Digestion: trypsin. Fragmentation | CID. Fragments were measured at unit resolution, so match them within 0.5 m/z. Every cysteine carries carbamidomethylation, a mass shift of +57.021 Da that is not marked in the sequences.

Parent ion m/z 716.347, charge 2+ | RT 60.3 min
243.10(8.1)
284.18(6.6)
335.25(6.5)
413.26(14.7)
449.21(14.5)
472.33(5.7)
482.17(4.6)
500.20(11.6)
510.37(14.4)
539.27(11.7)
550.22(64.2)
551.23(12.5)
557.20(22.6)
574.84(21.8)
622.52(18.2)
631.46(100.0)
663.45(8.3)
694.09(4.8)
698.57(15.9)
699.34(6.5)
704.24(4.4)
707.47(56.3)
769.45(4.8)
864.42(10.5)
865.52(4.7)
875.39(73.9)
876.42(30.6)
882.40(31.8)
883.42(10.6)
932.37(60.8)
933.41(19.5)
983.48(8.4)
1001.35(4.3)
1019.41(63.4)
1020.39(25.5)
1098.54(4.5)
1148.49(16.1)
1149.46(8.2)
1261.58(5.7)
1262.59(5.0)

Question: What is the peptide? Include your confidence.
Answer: AVLESGPDITNCR (prob. 99%)

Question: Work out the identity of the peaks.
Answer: 335.25: y(2) +CR, 449.21: y(3) +N, 550.22: y(4) +T, 663.45: y(5) +I, 875.39: y(7) +PD, 932.37: y(8) +G, 1019.41: y(9) +S, 510.37: y(9)++, 1148.49: y(10) +E, 574.84: y(10)++, 1261.58: y(11) +L, 631.46: y(11)++, 284.18: b(3) +AVL, 413.26: b(4) +E, 500.20: b(5) +S, 557.20: b(6) +G, 769.45: b(8) +PD, 882.40: b(9) +I, 983.48: b(10) +T, 1001.35: y(9)-H2O, 482.17: b(5)-H2O, 539.27: b(6)-H2O, 864.42: b(9)-H2O, 472.33: a(5), 707.47: prec-H2O++, 551.23: y(4) isotope, 865.52: b(9)-H2O isotope, 876.42: y(7) isotope, 883.42: b(9) isotope, 933.41: y(8) isotope, 1020.39: y(9) isotope, 1149.46: y(10) isotope, 1262.59: y(11) isotope

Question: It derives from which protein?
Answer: Fibronectin type-III domain-containing protein (A0A8W8J8N7), residues 248 to 260.